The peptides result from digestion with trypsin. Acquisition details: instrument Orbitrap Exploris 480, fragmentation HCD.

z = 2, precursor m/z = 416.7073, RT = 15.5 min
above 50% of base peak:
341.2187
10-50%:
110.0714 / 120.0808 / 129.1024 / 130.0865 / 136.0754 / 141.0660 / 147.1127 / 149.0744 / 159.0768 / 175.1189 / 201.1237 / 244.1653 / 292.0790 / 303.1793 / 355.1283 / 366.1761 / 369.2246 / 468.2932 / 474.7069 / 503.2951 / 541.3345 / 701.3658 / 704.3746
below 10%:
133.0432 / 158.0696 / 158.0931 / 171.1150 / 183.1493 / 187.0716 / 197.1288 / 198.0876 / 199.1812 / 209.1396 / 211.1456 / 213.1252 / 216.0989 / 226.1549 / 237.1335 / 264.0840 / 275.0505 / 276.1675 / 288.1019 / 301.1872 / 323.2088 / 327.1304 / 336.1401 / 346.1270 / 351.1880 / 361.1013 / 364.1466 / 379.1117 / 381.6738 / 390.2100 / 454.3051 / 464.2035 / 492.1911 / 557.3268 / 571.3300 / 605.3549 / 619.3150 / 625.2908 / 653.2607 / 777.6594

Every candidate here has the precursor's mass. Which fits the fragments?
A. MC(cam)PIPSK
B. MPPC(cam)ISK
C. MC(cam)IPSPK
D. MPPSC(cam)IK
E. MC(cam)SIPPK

MC(cam)SIPPK, candidate E. b and y ions with a match: 5 for A, 3 for B, 6 for C, 3 for D and 10 for E.

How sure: 0.99
Matched peaks:
y(1)-H2O 129.1024
y(1)-NH3 130.0865
immonium C(cam) 133.0432
y(1) 147.1127
y(2)-H2O 226.1549
y(2) 244.1653
a(2) 264.0840
b(2) 292.0790
y(3)-H2O 323.2088
y(3) 341.2187
y(6)++ 351.1880
b(3)-H2O 361.1013
b(3) 379.1117
y(4) 454.3051
a(4) 464.2035
b(4) 492.1911
y(5) 541.3345
y(6) 701.3658